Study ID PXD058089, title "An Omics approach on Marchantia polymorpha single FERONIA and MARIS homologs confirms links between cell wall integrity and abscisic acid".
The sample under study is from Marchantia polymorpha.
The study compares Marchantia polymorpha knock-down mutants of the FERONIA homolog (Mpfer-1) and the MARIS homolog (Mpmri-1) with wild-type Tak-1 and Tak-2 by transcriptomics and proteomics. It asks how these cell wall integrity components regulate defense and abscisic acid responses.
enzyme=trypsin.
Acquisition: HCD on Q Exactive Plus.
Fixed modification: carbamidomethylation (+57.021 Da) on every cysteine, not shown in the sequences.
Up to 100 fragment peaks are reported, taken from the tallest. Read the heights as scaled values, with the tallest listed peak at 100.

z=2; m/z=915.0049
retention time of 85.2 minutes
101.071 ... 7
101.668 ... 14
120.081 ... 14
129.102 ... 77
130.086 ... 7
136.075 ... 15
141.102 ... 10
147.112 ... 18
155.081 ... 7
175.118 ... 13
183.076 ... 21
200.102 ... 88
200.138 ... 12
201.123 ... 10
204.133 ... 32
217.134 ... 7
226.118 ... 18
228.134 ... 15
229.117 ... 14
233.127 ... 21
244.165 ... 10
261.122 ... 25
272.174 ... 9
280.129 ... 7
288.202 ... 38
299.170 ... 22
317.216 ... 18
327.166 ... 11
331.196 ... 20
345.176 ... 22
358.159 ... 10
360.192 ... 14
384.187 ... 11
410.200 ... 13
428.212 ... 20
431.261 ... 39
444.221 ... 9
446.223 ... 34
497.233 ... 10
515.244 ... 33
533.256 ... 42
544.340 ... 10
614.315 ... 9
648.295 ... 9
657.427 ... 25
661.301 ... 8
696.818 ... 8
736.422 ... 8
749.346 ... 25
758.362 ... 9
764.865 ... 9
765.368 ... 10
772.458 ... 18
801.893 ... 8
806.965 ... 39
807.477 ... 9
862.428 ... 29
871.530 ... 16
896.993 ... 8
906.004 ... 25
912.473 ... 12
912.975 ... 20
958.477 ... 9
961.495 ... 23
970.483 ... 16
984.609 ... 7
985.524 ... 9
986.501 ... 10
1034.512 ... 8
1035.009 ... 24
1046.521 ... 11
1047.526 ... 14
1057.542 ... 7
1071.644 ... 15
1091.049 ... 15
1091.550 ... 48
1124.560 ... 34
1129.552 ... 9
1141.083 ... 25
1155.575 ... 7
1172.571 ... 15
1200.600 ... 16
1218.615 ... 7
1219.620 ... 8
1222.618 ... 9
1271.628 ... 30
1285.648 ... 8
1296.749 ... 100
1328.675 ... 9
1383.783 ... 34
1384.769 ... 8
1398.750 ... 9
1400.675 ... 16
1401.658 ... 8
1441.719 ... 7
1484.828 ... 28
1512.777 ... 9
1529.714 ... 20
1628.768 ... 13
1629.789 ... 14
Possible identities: {"TDKTSPQSIVDLINLGK": "99%"}
Mods: none; Calculated monoisotopic mass: 1827.9942 Da; Precursor mass error: +0.6 ppm; Cleavages seen: 14 of 16; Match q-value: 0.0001; Precursor neutral mass: 1827.995 Da; Residues whose order the peaks leave open: T1-D2, P6-Q7
Peak annotations: 1296.749 [y12]; 129.102 [y1-H2O]; 533.256 [b5]; 431.261 [y4]; 806.965 [y15²⁺]; 446.223 [b4]; 1383.783 [y13]; 515.244 [b5-H2O]; 204.133 [y2]; 1484.828 [y14]; 657.427 [y6]; 906.004 [precursor-H2O²⁺]; 345.176 [b3]; 428.212 [b4-H2O]; 317.216 [y3]; 772.458 [y7]; 147.112 [y1]; 871.530 [y8]; 1071.644 [y10]; 1172.571 [b11]; 327.166 [b3-H2O]; 544.340 [y5]; 1398.750 [b13]; 758.362 [b7]; 958.477 [b9]; 1512.777 [b14]; 1285.648 [b12]; 130.086 [y1-NH3]; 1057.542 [b10]; 101.071 [Q immonium]; 984.609 [y9]; 1155.575 [b11-NH3]